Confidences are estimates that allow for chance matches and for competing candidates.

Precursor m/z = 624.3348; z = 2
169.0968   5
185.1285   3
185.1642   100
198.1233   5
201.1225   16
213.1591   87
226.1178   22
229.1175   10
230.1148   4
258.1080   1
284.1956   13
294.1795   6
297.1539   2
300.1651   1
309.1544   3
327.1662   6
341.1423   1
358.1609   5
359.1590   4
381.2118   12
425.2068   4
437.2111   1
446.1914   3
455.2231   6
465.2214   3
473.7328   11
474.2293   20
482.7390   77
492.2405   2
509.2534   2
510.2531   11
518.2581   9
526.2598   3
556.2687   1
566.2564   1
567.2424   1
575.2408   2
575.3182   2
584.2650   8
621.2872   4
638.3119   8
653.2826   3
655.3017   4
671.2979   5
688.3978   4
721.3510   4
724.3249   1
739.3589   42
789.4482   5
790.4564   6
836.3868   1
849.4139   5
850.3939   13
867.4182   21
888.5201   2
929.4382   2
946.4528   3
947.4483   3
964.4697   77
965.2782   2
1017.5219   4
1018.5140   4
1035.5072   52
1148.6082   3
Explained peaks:
294.1795	y2
381.2118	y3
510.2531	y4
638.3119	y5
739.3589	y6
867.4182	y7
964.4697	y8
482.7390	y8²⁺
1035.5072	y9
518.2581	y9²⁺
213.1591	b2
284.1956	b3
492.2405	y4-H2O
621.2872	y5-NH3
721.3510	y6-H2O
849.4139	y7-H2O
850.3939	y7-NH3
425.2068	y7-H2O²⁺
946.4528	y8-H2O
947.4483	y8-NH3
473.7328	y8-H2O²⁺
474.2293	y8-NH3²⁺
509.2534	y9-H2O²⁺
185.1642	a2
169.0968	internal AP
185.1285	internal IA
198.1233	internal PQ-CO
226.1178	internal PQ
230.1148	internal QT
258.1080	internal QE
297.1539	internal APQ
309.1544	internal PQT-H2O
327.1662	internal PQT
455.2231	internal PQTQ
584.2650	internal PQTQE
671.2979	internal PQTQES
Peptide call: VIAPQTQESFK
Posterior probability: 0.99
Runners-up: n/a
Mass error: -0.6 ppm; Explained intensity: 87%; Bonds covered: 8 of 10; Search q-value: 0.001; Observed mass: 1246.655 Da; Stretches of unproven order: V1-I2, F10-K11

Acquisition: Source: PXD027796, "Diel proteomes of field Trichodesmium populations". Field populations of the nitrogen-fixing cyanobacterium Trichodesmium were sampled over a diel cycle in the subtropical Atlantic to follow day-night oscillations of the proteome. Colonies were collected in biological triplicate at several time points, and the study asks how photosynthesis and nitrogen fixation can occur together during the day. Conditions of this sample: organism: Trichodesmium; material: colonies of mixed morphology; setting: open ocean surface, subtropical Atlantic; extract: SDS protein extract, tryptic digest. The peptides result from digestion with trypsin. The mass spectrometer used for acquisition was Q Exactive HF.